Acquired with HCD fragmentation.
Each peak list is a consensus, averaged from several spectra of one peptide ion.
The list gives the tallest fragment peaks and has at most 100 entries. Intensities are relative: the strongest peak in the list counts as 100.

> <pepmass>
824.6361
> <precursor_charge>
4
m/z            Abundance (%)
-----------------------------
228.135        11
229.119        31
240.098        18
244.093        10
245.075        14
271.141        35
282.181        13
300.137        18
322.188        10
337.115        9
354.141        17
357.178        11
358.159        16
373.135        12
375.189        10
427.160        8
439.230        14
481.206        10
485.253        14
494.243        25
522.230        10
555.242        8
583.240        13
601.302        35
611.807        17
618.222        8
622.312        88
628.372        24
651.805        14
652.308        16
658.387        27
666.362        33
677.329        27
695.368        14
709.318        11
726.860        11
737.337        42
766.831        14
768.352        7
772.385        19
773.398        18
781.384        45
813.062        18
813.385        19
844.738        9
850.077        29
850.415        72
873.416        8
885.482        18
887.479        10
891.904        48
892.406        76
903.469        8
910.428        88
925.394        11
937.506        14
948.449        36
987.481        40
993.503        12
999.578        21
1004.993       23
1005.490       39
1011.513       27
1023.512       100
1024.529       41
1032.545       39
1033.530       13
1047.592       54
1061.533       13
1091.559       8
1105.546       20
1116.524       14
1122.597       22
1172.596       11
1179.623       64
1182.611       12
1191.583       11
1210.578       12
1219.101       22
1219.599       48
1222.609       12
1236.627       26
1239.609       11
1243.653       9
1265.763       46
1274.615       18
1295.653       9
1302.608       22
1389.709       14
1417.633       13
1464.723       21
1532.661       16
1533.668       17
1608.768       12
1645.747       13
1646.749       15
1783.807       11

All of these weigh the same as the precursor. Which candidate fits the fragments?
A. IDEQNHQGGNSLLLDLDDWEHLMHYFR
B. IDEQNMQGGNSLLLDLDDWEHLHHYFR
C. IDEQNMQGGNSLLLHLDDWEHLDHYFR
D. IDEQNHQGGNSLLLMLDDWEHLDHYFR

It is C, IDEQNMQGGNSLLLHLDDWEHLDHYFR. b and y ions matched: 6 for A, 11 for B, 23 for C and 17 for D.

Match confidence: 0.99
Assignments:
322.188: y2
485.253: y3
622.312: y4
737.337: y5
850.415: y6
987.481: y7
494.243: y7++
1116.524: y8
1302.608: y9
651.805: y9++
1417.633: y10
709.318: y10++
1532.661: y11
766.831: y11++
1645.747: y12
891.904: y13++
948.449: y14++
1004.993: y15++
1061.533: y16++
1219.101: y20++
813.062: y20+++
229.119: b2
358.159: b3
1210.578: y20-NH3++
1274.615: y21-NH3++
583.240: b5-NH3
373.135: int. DEQ
481.206: int. HLDD
652.308: y9++ iso1
813.385: y20+++ iso1
892.406: y13++ iso1
1005.490: y15++ iso1
1219.599: y20++ iso1
1533.668: y11 iso1
1646.749: y12 iso1